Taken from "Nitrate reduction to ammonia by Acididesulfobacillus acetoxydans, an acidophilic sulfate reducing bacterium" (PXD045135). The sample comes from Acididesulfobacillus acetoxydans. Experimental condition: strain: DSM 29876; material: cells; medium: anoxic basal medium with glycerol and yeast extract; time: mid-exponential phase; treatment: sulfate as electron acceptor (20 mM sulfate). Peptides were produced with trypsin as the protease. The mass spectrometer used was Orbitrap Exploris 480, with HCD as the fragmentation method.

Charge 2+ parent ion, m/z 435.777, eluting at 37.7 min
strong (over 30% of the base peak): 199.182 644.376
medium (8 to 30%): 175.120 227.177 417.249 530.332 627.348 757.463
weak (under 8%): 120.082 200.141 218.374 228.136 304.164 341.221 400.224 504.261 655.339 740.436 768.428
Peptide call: LLNLLER - very strong
PTMs: none | Formula: C39H71N11O11 | Theoretical neutral mass: 869.5335 Da | Share of listed intensity explained: 95% | Measured neutral mass: 869.539 Da | Cleavage: one end was not made by the enzyme
Fragment annotation: 175.120 is y1, 304.164 is y2, 417.249 is y3, 530.332 is y4, 644.376 is y5, 757.463 is y6, 227.177 is b2, 341.221 is b3, 400.224 is y3-NH3, 627.348 is y5-NH3, 740.436 is y6-NH3, 199.182 is a2, 200.141 is LN-CO internal, 228.136 is LN internal